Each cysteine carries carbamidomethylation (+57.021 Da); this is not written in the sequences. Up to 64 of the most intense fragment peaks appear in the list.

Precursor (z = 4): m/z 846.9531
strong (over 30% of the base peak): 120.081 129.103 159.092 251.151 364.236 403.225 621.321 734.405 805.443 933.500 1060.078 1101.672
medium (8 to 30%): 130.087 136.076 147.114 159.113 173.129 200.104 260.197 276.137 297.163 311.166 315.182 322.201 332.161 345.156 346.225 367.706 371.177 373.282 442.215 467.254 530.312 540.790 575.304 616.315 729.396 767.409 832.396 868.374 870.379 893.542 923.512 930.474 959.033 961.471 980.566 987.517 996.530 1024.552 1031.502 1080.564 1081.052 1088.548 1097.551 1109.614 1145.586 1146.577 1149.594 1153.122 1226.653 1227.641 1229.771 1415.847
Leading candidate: HLIPCIAQFSVAMADDSLWKPLNYQILLK, probability 99%
Mods: only the fixed ones
Monoisotopic mass: 3383.7774 Da
Mass error: +1.7 ppm
Intensity explained: 79%
Cleavages seen: 18 of 28
Protein: HEAT repeat-containing protein 1 (HEATR1, Q9H583)
Organism: Homo sapiens
Annotation:
m/z 120.081: imm. F
m/z 1101.672: y9
m/z 621.321: b5
m/z 933.500: b8
m/z 364.236: b3
m/z 734.405: b6
m/z 805.443: b7
m/z 129.103: y1-H2O
m/z 1060.078: y18²⁺
m/z 403.225: b7²⁺
m/z 159.092: imm. W
m/z 251.151: b2
m/z 367.706: b6²⁺
m/z 1229.771: y10
m/z 1024.552: y17²⁺
m/z 346.225: b3-H2O
m/z 136.076: imm. Y
m/z 1149.594: b10-H2O
m/z 1080.564: b9
m/z 147.114: y1
m/z 200.104: internal AQ
m/z 1109.614: y19²⁺
m/z 311.166: b5²⁺
m/z 1153.122: y20²⁺
m/z 1415.847: y11
m/z 373.282: y3
m/z 260.197: y2
m/z 540.790: b9²⁺
m/z 959.033: y16²⁺
m/z 315.182: internal WK
m/z 467.254: b8²⁺
m/z 371.177: internal IPC
m/z 276.137: internal QF
m/z 1226.653: y21²⁺
m/z 923.512: y15²⁺
m/z 575.304: b10-H2O²⁺
m/z 616.315: internal PLNYQ
m/z 442.215: internal PCIA
m/z 130.087: y1-NH3
m/z 729.396: internal PLNYQI

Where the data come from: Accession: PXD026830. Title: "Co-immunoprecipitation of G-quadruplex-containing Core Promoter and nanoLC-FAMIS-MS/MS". The sample derives from Homo sapiens. Sample conditions: strain: HEK293T; material: nuclear extract; extract: pull-down with biotinylated G4-containing core promoter DNA; treatment: vehicle (DMSO). Enzymatic digestion was performed using trypsin. The spectra come from Orbitrap Exploris 480, and fragmentation was by HCD.